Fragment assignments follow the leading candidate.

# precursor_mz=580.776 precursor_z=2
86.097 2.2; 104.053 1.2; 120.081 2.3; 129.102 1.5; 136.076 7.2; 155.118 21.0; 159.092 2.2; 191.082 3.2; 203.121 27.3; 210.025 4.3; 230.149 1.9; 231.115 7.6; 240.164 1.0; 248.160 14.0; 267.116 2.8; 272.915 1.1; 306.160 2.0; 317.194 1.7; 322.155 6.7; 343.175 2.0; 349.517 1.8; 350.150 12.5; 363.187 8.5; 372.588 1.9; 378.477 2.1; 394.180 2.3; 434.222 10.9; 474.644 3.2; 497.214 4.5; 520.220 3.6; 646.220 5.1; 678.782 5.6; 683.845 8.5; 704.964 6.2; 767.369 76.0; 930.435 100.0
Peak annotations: 104.053 [immonium M], 120.081 [immonium F], 129.102 [y1-H2O], 136.076 [immonium Y], 159.092 [immonium W], 203.121 [a2], 230.149 [y2-H2O], 231.115 [b2], 248.160 [y2], 322.155 [internal YW-CO], 350.150 [internal YW], 363.187 [y3], 394.180 [b3], 434.222 [y4], 497.214 [internal YWF], 520.220 [internal WFAD], 767.369 [y6], 930.435 [y7]
ID: VMYWFADTK
Confidence: very high
Formula: C56H77N11O14S; Backbone bonds with an ion: 5 of 8; Protein: Fe3+-siderophore ABC transporter,substrate binding protein (CMN_00335, A0AAI8ZG53); Order not fixed by the main ion series: V1-M2, W4-F5, T8-K9

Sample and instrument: Species of origin: Clavibacter nebraskensis NCPPB 2581. Enzyme used for proteolysis: trypsin. Instrument: Q Exactive.